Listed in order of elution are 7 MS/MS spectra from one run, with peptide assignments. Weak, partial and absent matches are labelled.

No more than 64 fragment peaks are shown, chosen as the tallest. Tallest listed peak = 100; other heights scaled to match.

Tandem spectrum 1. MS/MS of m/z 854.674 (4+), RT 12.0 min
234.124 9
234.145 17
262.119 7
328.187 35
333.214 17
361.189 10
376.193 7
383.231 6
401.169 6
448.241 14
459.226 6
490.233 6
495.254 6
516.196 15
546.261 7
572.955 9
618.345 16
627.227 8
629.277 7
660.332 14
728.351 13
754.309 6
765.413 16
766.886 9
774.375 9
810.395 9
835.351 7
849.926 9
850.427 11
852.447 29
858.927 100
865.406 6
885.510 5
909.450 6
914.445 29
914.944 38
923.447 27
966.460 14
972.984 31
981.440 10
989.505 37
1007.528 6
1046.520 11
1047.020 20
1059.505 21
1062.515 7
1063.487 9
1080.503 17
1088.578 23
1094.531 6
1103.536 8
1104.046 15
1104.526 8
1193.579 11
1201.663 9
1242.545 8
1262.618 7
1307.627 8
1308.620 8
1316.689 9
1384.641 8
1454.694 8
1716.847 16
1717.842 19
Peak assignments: b(3) (328.187), b(4) (459.226), b(5) (546.261), b(9) (966.460), b(10) (1080.503), b(11) (1193.579), b(12) (1307.627), b(24)-H2O²⁺ (1308.620), b(13) (1454.694)
First choice: VIDMSSGYLNLNFVEPSSEDIVHSFGVDVSR at M+3 (60%); something else (40%)
Precursor neutral mass: 3414.667 Da (M+3 peak)

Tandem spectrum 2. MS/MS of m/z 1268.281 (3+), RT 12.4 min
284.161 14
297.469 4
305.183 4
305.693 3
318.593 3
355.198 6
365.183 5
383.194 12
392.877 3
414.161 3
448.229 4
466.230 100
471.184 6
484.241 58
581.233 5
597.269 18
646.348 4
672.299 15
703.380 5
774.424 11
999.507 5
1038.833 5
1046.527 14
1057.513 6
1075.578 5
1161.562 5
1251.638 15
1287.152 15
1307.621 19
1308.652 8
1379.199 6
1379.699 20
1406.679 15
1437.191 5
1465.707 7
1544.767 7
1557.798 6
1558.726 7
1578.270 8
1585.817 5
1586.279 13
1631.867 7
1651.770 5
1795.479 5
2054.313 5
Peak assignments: y(3) (305.183), b(4)-NH3 (383.194), b(5)-NH3 (484.241), b(7)-NH3 (672.299), y(21)²⁺ (1057.513), y(12) (1161.562), y(25)²⁺ (1251.638), y(26)²⁺ (1287.152), y(13) (1308.652), y(29)²⁺ (1379.699), y(30)²⁺ (1437.191), y(31)²⁺ (1465.707), y(15) (1544.767), b(18)-H2O (1558.726), y(34)²⁺ (1586.279), y(35)²⁺ (1651.770)
First choice: QASITMGPSGN[+0.9840]GGAAGAFLDAALAQHVFNSANAGNDLSAK (85%); something else (15%)
Modified residues: deamidation on N11
Molecular formula: C161H252N48O57S
Precursor neutral mass: 3801.821 Da

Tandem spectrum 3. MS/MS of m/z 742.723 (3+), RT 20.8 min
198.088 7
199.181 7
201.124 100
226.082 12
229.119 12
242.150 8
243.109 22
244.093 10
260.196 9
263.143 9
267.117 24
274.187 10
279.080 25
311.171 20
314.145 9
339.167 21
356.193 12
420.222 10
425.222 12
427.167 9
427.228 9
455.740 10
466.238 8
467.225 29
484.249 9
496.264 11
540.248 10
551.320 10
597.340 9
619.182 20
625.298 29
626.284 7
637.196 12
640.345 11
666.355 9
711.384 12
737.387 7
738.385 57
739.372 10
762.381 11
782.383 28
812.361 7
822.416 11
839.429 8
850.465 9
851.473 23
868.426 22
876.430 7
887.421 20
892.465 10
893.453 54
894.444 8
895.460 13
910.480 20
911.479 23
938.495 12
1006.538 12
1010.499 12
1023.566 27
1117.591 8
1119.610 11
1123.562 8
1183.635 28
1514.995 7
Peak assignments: b(2)-NH3 (226.082), b(2) (243.109), y(2) (263.143), NQA internal (314.145), b(3)-NH3 (339.167), b(3) (356.193), LNQA internal (427.228), b(4)-H2O (466.238), b(4)-NH3 (467.225), b(4) (484.249), b(5) (597.340), b(6) (711.384), b(7)-NH3 (822.416), b(7) (839.429), b(8)-H2O (892.465), b(8)-NH3 (893.453), b(8) (910.480), b(8) iso1 (911.479), b(9)-NH3 (1006.538), b(9) (1023.566), b(10)-NH3 (1119.610)
First choice: QNIQLNQALIQSLENAQGLM (90%)
Modified residues: none
Molecular formula: C94H160N28O32S
Precursor neutral mass: 2225.147 Da

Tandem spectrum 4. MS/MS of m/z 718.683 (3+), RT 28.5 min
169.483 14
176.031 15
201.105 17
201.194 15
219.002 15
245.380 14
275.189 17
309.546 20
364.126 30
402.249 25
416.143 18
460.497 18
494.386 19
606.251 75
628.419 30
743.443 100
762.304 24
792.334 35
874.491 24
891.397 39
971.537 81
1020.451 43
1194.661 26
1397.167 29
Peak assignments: b(3) (364.126), y(3) (402.249), b(5) (606.251), y(5) (628.419), y(6) (743.443), b(6) (792.334), y(7) (874.491), b(7) (891.397), y(8) (971.537), b(8) (1020.451)
First choice: EN[-17.0265]HLEWVEYPMDILLNR (35%); EN[-17.0265]HLEWVEYPMDILINR (35%); something else (30%)
Precursor neutral mass: 2153.027 Da

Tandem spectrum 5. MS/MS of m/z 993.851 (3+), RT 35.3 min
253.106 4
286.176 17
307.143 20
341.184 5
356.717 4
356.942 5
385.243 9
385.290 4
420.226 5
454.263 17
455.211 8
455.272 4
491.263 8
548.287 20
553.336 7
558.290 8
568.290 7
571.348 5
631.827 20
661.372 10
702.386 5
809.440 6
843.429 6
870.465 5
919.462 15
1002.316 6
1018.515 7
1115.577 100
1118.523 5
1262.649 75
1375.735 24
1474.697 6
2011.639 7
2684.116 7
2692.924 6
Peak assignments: b(3) (286.176), y(2) (307.143), b(4) (385.243), y(3) (420.226), b(5)-H2O (454.263), y(4) (491.263), y(5) (548.287), b(6)-H2O (553.336), b(6) (571.348), y(6) (661.372), b(7) (702.386), b(8)-H2O (870.465), y(8) (919.462), b(14) (1474.697)
First choice: TALVSVMWANNETGLIFPIEEIGAIC[+57.0215]K at M+3 (90%)
Modified residues: carbamidomethylation on C26
Molecular formula: C134H214N32O40S2
Precursor neutral mass: 2978.531 Da (M+3 peak)

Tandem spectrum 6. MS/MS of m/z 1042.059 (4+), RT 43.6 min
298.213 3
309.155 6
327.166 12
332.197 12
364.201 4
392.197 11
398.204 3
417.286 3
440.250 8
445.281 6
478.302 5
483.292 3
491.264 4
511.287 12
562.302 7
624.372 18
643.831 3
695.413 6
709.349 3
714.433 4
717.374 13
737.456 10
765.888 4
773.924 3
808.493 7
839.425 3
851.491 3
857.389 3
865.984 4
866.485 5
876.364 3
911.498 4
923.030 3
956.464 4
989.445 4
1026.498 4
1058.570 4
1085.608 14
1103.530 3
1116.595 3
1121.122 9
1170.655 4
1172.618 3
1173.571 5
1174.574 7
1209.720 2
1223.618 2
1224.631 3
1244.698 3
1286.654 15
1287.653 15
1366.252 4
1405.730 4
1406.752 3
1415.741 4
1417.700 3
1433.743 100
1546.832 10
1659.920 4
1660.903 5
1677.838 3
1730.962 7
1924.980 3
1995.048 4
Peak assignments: IAI internal (298.213), PTQ-H2O internal (309.155), PTQ internal (327.166), b(3) (332.197), FPF internal (392.197), APTQ internal (398.204), a(4) (417.286), PTQI internal (440.250), b(4) (445.281), y(4) (478.302), PFFV internal (491.264), PTQIA internal (511.287), PFFVA internal (562.302), PTQIAL internal (624.372), b(12)²⁺ (643.831), y(6) (714.433), b(13)²⁺ (717.374), b(14)²⁺ (765.888), y(13)²⁺ (773.924), b(15)²⁺ (839.425), y(7) (851.491), y(15)²⁺ (865.984), y(15)²⁺ iso1 (866.485), b(8) (911.498), b(9) (1058.570), y(19)²⁺ (1085.608), y(20)²⁺ (1121.122), y(21)²⁺ (1170.655), b(11) (1172.618), y(10) (1223.618), y(10) iso1 (1224.631), b(12) (1286.654), b(12) iso1 (1287.653), b(25)²⁺ (1366.252), y(12)-H2O (1415.741), y(13) (1546.832), y(14) (1659.920), b(15) (1677.838), y(15) (1730.962)
First choice: FIAILSEHFGGNFPFFVAPTQIALIPINEEHHVFALK at M+1 (99%)
Modified residues: none
Molecular formula: C202H295N47O49
Precursor neutral mass: 4164.207 Da (M+1 peak)

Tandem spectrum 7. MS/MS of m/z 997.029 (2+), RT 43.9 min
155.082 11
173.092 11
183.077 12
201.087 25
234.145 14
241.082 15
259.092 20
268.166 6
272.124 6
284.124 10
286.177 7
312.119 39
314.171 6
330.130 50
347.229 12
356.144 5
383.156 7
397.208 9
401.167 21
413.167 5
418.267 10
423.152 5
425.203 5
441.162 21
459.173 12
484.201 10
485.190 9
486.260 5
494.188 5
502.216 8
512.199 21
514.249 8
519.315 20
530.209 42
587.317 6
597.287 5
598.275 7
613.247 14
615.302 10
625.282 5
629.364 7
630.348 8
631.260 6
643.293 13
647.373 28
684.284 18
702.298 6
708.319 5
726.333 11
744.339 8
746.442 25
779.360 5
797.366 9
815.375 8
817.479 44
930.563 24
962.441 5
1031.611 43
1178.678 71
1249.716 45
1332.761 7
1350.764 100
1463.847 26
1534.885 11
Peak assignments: none made
First choice: none found
Precursor neutral mass: 1992.043 Da

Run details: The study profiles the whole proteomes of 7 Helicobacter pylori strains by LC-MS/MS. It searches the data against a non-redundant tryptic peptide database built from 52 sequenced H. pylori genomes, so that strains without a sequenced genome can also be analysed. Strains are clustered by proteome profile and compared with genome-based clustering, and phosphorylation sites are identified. Experimental condition: organism: Helicobacter pylori. Protease for the digest: trypsin.